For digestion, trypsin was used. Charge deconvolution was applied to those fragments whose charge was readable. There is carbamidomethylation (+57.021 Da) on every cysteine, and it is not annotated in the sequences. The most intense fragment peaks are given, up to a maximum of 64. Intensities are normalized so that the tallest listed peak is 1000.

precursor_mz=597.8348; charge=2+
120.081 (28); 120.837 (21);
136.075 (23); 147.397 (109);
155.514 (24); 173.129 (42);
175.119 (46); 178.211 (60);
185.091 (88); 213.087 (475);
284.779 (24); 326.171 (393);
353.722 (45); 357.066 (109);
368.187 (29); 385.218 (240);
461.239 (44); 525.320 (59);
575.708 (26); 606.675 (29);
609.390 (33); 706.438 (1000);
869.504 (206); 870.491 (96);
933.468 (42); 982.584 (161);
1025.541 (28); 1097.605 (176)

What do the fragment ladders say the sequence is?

The neutral mass of the precursor (m/z 597.8348, 2+) is 1193.655 Da.

y series, C-terminal end first, starting from the mass of water plus a proton (19.018):
y1 175.119: +156.101 = R
y(n) 609.390: +434.271 = a gap of unknown composition
y(n) 706.438: +97.048 = P
y(n) 869.504: +163.066 = Y
y(n) 982.584: +113.080 = L/I
y(n) 1097.605: +115.021 = D
How far from the last y ion to MH+? 97.06 = P

The b-ion series, read from the N-terminus, with a start of 1.007 (one proton):
b2 213.087: +212.080 = a gap (could be D + P, in either order)
b3 326.171: +113.084 = L/I

Together the steps give PDLYP[434.271 Da]R, with each open stretch written as its mass. L = Leu or Ile.

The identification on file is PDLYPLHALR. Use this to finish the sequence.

LHAL accounts for the 434.271 gap (calc. 434.264).
The peptide's calculated mass is 1193.656 Da.

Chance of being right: 0.99
Assigned peaks:
136.075 imm(Y)
175.119 y1
185.091 a2
213.087 b2
326.171 b3
353.722 y6^2+
609.390 y5
706.438 y6
869.504 y7
982.584 y8
1097.605 y9